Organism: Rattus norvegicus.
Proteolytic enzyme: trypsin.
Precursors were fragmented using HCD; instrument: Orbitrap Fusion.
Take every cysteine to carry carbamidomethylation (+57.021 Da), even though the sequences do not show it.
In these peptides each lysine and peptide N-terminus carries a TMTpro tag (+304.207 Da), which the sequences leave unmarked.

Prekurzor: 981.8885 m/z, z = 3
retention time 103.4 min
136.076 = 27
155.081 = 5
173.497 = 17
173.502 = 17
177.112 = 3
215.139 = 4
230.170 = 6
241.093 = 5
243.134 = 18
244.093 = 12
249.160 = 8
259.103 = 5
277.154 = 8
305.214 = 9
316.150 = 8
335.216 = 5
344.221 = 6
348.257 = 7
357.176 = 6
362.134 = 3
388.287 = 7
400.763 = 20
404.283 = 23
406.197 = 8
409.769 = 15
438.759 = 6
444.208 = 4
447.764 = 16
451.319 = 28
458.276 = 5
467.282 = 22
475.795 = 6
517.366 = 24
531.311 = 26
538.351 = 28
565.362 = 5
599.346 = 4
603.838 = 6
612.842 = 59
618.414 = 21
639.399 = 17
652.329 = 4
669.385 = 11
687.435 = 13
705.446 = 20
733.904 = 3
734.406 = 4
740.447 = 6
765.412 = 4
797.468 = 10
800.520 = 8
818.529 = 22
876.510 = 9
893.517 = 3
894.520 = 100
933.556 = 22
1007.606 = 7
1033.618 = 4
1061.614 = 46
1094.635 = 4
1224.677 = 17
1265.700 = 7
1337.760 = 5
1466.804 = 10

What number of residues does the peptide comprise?
Residue count: 22.

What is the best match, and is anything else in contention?
VLTSLDQYLELVGNSLPGTTSK, 99%

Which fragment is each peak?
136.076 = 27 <imm(Y)>
155.081 = 5 <internal-PG>
173.497 = 17 <?>
173.502 = 17 <?>
177.112 = 3 <?>
215.139 = 4 <internal-LT>
230.170 = 6 <?>
241.093 = 5 <internal-GNS-H2O>
243.134 = 18 <internal-LE>
244.093 = 12 <internal-DQ>
249.160 = 8 <internal-YL-CO>
259.103 = 5 <internal-GNS>
277.154 = 8 <internal-YL>
305.214 = 9 <tag ion>
316.150 = 8 <internal-SLD>
335.216 = 5 <?>
344.221 = 6 <?>
348.257 = 7 <?>
357.176 = 6 <internal-LDQ>
362.134 = 3 <?>
388.287 = 7 <?>
400.763 = 20 <?>
404.283 = 23 <b1>
406.197 = 8 <internal-YLE>
409.769 = 15 <?>
438.759 = 6 <y6-H2O++>
444.208 = 4 <internal-SLDQ>
447.764 = 16 <y6++>
451.319 = 28 <y1>
458.276 = 5 <?>
467.282 = 22 <?>
475.795 = 6 <?>
517.366 = 24 <b2>
531.311 = 26 <?>
538.351 = 28 <y2>
565.362 = 5 <?>
599.346 = 4 <?>
603.838 = 6 <?>
612.842 = 59 <?>
618.414 = 21 <b3>
639.399 = 17 <y3>
652.329 = 4 <?>
669.385 = 11 <?>
687.435 = 13 <b4-H2O>
705.446 = 20 <b4>
733.904 = 3 <?>
734.406 = 4 <?>
740.447 = 6 <y4>
765.412 = 4 <?>
797.468 = 10 <y5>
800.520 = 8 <b5-H2O>
818.529 = 22 <b5>
876.510 = 9 <y6-H2O>
893.517 = 3 <?>
894.520 = 100 <y6>
933.556 = 22 <b6>
1007.606 = 7 <y7>
1033.618 = 4 <a7>
1061.614 = 46 <b7>
1094.635 = 4 <y8>
1224.677 = 17 <b8>
1265.700 = 7 <y10>
1337.760 = 5 <b9>
1466.804 = 10 <b10>